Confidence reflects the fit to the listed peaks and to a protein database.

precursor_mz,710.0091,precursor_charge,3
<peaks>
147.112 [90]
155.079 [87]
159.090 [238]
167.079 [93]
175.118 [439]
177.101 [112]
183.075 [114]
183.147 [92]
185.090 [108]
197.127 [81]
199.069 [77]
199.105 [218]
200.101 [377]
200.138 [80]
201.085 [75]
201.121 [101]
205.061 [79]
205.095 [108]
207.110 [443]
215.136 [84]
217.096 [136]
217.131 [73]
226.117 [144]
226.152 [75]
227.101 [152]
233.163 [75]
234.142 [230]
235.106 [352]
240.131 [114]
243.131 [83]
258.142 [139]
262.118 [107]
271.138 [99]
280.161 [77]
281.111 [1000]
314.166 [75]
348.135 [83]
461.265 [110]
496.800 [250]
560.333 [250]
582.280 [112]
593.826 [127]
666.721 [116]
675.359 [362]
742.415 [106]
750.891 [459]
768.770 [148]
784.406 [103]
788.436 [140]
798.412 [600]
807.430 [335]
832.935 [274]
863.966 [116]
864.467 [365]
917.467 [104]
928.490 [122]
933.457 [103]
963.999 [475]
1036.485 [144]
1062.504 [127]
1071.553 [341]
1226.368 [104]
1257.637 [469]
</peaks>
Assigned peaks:
147.112 y1
234.142 y2
461.265 y4
560.333 y5
675.359 y6
788.436 y7
917.467 y8
1071.553 y10
235.106 b2
784.406 y15-H3PO4(2+)
832.935 y16-H3PO4(2+)
217.096 b2-H2O
348.135 b3-H2O
207.110 a2
Candidate peptides:
* FSMPS(ph)LKGEGPELDVNLSK [confident]
PTMs: phosphorylation on S5 | Formula: C90H147N22O33PS | Precursor mass error: +4.5 ppm | Cleavages seen: 9 of 18 | Measured neutral mass: 2127.005 Da

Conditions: Species in the dataset: Macaca mulatta and Rattus norvegicus. Heat-stable (boiled, high salt, beta-mercaptoethanol) brain lysate; DTT or TCEP reduction, iodoacetamide alkylation, trypsin digestion, C18 desalting; total or TiO2-enriched phosphopeptides; nanoAcquity C18 140 min gradient, Q Exactive Plus, top-20 DDA HCD. Recorded for this sample: material: dorsolateral prefrontal cortex; time: 25.3 years of age; age group: aged; extract: heat-stable fraction, TiO2 phosphopeptide enrichment. Peptides were produced with trypsin as the protease.